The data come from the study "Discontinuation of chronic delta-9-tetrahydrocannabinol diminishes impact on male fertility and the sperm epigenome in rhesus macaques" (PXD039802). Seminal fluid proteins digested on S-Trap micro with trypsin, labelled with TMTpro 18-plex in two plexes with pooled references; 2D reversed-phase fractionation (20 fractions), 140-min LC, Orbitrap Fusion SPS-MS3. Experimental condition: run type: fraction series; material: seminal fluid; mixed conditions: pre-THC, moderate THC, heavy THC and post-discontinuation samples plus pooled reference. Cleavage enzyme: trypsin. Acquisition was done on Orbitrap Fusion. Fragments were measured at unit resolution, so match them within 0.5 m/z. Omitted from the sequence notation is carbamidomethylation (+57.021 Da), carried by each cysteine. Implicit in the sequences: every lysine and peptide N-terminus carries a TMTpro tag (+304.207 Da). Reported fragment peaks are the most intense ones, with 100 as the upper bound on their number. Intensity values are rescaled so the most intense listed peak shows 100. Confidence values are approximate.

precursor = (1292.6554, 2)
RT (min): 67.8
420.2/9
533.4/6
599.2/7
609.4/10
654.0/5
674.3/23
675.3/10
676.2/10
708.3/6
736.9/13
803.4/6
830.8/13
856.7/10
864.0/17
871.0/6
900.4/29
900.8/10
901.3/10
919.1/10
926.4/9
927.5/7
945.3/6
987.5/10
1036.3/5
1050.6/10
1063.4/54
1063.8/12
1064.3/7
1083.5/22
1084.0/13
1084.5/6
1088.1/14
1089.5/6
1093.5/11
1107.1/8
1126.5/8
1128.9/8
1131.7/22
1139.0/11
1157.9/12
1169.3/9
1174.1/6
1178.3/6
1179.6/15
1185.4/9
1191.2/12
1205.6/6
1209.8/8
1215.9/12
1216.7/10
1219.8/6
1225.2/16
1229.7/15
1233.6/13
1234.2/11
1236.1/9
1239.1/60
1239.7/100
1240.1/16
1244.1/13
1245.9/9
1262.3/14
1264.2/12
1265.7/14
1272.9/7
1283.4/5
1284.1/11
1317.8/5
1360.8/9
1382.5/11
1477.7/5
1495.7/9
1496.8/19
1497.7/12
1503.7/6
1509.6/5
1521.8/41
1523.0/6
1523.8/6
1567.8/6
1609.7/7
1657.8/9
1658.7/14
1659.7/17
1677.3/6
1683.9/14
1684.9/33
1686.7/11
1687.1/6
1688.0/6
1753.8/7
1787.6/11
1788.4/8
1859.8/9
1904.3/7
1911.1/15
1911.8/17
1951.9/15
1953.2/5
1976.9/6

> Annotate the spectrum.
674.3 (y6), 803.4 (y7 +E), 900.4 (y8 +P), 1063.4 (y9 +Y), 1495.7 (y10 +K), 1658.7 (y11 +Y), 420.2 (b1 +D), 533.4 (b2 +I), 926.4 (b5 +TYE), 1089.5 (b6 +Y), 1521.8 (b7 +K), 1684.9 (b8 +Y), 1911.1 (b10 +PE), 1205.6 (b15^2), 599.2 (y5-H2O), 1477.7 (y10-H2O), 1503.7 (b7-H2O), 675.3 (y6 isotope), 1523.0 (b7 isotope), 1659.7 (y11 isotope)

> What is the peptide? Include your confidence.
DITYEYKYPEGSPEER
Match probability: 99%

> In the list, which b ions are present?
b1, b2, b5, b6, b7, b8, b10 and b15.